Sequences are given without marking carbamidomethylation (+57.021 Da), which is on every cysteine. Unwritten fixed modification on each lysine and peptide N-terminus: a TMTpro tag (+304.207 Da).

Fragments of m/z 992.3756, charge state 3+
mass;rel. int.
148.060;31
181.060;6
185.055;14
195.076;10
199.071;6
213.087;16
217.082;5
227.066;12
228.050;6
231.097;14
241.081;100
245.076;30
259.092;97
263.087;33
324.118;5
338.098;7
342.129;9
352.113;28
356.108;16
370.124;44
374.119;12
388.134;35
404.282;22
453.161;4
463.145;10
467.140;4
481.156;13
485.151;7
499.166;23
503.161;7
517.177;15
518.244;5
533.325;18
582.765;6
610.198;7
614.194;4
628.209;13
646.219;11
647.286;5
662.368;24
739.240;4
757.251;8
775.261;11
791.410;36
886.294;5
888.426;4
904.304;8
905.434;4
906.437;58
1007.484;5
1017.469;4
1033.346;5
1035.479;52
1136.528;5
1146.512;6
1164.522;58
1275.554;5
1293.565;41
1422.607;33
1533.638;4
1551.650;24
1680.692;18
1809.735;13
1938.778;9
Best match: VEEEDEEEEEEEEEEEEEEDE - 0.99
Mods: only the fixed ones; Chemical formula: C111[13C]7H172N22[15N]2O65; Monoisotopic mass: 2974.1067 Da; Mass error: -0.6 ppm; Matched intensity: 74%; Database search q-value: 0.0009; From protein: High mobility group protein B3 (HMGB3, O15347); Position in protein: 180-200; Organism: Homo sapiens; Precursor neutral mass: 2974.105 Da
What each peak is:
y1: 148.060
int. EE-CO: 231.097
int. EE-H2O: 241.081
y2-H2O: 245.076
int. EE: 259.092
y2: 263.087
int. EEE-H2O: 370.124
y3-H2O: 374.119
int. EEE: 388.134
b1: 404.282
y4-H2O: 503.161
int. EEEE: 517.177
b2: 533.325
b3: 662.368
b4: 791.410
b5-H2O: 888.426
b5: 906.437
a6: 1007.484
b6-H2O: 1017.469
b6: 1035.479
a7: 1136.528
b7-H2O: 1146.512
b7: 1164.522
b8-H2O: 1275.554
b8: 1293.565
b9: 1422.607
b10-H2O: 1533.638
b10: 1551.650
b11: 1680.692
b12: 1809.735
b13: 1938.778

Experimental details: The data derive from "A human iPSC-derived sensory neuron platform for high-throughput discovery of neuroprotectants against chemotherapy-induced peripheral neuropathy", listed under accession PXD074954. Origin (species): Homo sapiens. Digestion was done with trypsin. These are HCD spectra acquired on Orbitrap Ascend.